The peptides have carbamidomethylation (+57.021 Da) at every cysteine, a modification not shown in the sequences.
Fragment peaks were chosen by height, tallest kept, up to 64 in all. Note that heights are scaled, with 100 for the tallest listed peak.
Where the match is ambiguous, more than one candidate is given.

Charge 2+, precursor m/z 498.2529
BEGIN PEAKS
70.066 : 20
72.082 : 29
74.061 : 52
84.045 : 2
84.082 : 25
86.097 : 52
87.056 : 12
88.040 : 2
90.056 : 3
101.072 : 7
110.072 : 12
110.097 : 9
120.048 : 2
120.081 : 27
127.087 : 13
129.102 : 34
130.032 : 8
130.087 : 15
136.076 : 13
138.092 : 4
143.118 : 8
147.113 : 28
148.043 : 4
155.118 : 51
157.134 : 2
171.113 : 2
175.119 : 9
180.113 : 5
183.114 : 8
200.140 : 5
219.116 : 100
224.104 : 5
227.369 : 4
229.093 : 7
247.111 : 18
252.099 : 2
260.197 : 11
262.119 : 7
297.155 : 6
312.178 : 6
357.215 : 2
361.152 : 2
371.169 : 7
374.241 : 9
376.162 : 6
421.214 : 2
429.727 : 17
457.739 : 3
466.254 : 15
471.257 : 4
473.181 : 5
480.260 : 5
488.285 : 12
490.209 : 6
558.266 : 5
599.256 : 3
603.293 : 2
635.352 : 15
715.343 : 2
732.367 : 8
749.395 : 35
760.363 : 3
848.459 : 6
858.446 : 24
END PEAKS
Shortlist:
1. M(+15.99)VNFNNLK [99%]
Modifications: oxidation on M1; Monoisotopic mass: 994.4906 Da; Cleavages seen: 7 of 7; Organism: Myxococcus xanthus; Measured neutral mass: 994.491 Da; Order not fixed by the main ion series: none
Identified fragments: 72.082: Imm-V; 84.082: Imm-K-17; 86.097: Imm-L/I; 87.056: Imm-N; 120.048: a1; 120.081: Imm-F; 129.102: y1-18; 130.087: y1-17; 147.113: y1; 183.114: b2-64; 219.116: a2; 229.093: int. NN; 247.111: b2; 260.197: y2; 262.119: int. NF; 297.155: b3-64; 357.215: y3-17; 361.152: b3; 374.241: y3; 376.162: int. NFN; 466.254: precursor-64^2+; 471.257: y4-17; 488.285: y4; 490.209: b4-18; 558.266: b5-64; 635.352: y5; 732.367: y6-17; 749.395: y6; 848.459: y7

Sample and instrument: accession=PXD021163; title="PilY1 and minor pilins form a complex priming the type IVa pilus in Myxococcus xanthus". Sample source (organism): Myxococcus xanthus DK 1622. The sample: strain: DK1622 derivative. Cleaved with trypsin. Acquisition instrument: Q Exactive.